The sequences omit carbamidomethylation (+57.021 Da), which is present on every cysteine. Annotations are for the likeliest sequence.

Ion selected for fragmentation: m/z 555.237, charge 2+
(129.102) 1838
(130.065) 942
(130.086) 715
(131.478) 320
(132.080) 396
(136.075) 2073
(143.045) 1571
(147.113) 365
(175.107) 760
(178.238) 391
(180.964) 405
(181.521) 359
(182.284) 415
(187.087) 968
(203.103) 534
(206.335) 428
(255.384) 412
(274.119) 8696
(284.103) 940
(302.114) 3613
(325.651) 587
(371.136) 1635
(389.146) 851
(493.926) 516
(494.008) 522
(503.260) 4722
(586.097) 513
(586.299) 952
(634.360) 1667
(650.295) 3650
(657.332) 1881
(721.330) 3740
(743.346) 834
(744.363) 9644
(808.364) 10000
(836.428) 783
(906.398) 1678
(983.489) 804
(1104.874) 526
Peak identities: 503.260 [y5+]; 650.295 [y6+ +M(+15.99)]; 325.651 [y6++]; 721.330 [y7+ +A]; 808.364 [y8+ +S]; 302.114 [b2+ +DW]; 389.146 [b3+ +S]; 586.299 [y6-CH4SO+]; 657.332 [y7-CH4SO+]; 744.363 [y8-CH4SO+]; 284.103 [b2-H2O+]; 371.136 [b3-H2O+]; 274.119 [a2+]
Ranked matches:
#1 DWSAM(+15.99)GAAER | probable
Mods: oxidation on M5 | Formula: C45H68N14O17S | Theoretical neutral mass: 1108.4608 Da | Species: Trichoplusia ni | Precursor neutral mass: 1108.459 Da | Stretches of unproven order: D1-W2, G6-R10

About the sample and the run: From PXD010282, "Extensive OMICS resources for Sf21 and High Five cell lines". The study's record names Spodoptera frugiperda and Trichoplusia ni. Experimental condition: strain: High Five; material: cells; extract: tryptic peptides, high pH reversed-phase prefractionated; method: MaxQuant Andromeda peak list, HCD FTMS. Protein cleavage by trypsin. These are deconvoluted peaks, so an ion of higher charge, the precursor included, can appear at its 1+ m/z.